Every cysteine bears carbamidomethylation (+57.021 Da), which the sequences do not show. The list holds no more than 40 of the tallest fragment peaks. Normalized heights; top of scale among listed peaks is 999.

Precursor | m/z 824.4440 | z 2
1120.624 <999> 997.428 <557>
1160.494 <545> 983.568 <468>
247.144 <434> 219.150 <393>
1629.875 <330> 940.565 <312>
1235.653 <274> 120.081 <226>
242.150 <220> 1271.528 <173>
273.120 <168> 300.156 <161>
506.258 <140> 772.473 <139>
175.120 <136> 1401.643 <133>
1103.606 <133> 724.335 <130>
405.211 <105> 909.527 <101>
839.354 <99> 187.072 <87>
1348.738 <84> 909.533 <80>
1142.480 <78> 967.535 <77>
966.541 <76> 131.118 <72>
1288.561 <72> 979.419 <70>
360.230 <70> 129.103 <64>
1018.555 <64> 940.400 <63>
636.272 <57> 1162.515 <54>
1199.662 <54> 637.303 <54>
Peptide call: EGLIDPNHSVQIGIR - 99%
PTMs: none | Formula: C71H118N22O23 | Calculated mass: 1646.8740 Da | Order not fixed by the main ion series: E1-G2, P6-N7, S9-I14
Peaks accounted for:
1120.624 <999>[y10] 997.428 <557>[?]
1160.494 <545>[?] 983.568 <468>[?]
247.144 <434>[?] 219.150 <393>[?]
1629.875 <330>[?] 940.565 <312>[?]
1235.653 <274>[y11] 120.081 <226>[?]
242.150 <220>[?] 1271.528 <173>[?]
273.120 <168>[?] 300.156 <161>[b3]
506.258 <140>[?] 772.473 <139>[y7]
175.120 <136>[y1] 1401.643 <133>[?]
1103.606 <133>[y10-NH3] 724.335 <130>[?]
405.211 <105>[?] 909.527 <101>[y8]
839.354 <99>[?] 187.072 <87>[b2]
1348.738 <84>[y12] 909.533 <80>[?]
1142.480 <78>[?] 967.535 <77>[?]
966.541 <76>[?] 131.118 <72>[?]
1288.561 <72>[?] 979.419 <70>[?]
360.230 <70>[?] 129.103 <64>[?]
1018.555 <64>[?] 940.400 <63>[?]
636.272 <57>[?] 1162.515 <54>[?]
1199.662 <54>[?] 637.303 <54>[?]

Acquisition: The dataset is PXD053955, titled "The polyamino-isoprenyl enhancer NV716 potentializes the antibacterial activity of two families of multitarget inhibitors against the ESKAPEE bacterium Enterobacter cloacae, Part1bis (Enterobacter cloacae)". The sample was sourced from Enterobacter cloacae. Recorded for this sample: strain: ATCC 23355; material: cell lysate; extract: streptavidin enrichment of click-labelled proteins. Peptides were generated by digestion with trypsin. Spectra were acquired on Q Exactive Plus. Peaks come from MaxQuant's processed lists, in which most multiply charged fragments are given as 1+.